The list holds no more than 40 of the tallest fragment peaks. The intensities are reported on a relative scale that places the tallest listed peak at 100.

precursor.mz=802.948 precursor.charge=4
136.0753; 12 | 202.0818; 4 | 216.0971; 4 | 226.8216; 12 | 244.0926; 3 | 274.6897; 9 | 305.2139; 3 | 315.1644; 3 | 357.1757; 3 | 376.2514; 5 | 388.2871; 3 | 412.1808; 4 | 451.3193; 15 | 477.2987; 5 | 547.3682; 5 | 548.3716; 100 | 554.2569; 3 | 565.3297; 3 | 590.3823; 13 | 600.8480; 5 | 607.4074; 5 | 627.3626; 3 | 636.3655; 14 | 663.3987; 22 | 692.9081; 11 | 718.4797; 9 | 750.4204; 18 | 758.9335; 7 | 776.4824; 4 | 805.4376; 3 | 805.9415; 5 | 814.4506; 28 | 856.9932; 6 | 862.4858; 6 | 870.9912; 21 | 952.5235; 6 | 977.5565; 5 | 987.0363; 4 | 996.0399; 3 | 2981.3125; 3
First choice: ATLK[TMTpro]PEGQAALDQLYSQLSNLDPK[TMTpro] [99%]
Mods: a TMTpro tag on K4 and a TMTpro tag on K24
Formula: C130[13C]14H236N32[15N]4O45
Explained intensity: 84%
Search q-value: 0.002
Interpreted peaks: 136.0753 immonium Y, 202.0818 int SN, 216.0971 int SQ, 244.0926 int DQ, 274.6897 y2^2+, 305.2139 tag ion, 315.1644 int LSN, 357.1757 int LDQ, 412.1808 int PEGQ, 451.3193 y1, 548.3716 y2, 554.2569 int PEGQAA, 565.3297 b8^2+, 600.8480 b9^2+, 627.3626 b10-H2O^2+, 636.3655 b10^2+, 663.3987 y3, 692.9081 b11^2+, 718.4797 b4, 750.4204 b12^2+, 776.4824 y4, 805.4376 b13-H2O^2+, 805.9415 b13-NH3^2+, 814.4506 b13^2+, 862.4858 b14-NH3^2+, 870.9912 b14^2+, 952.5235 b15^2+, 977.5565 y6, 987.0363 b16-H2O^2+, 996.0399 b16^2+

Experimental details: Proteins were subjected to digestion with trypsin. The experiment used Orbitrap Fusion Lumos as its mass spectrometer.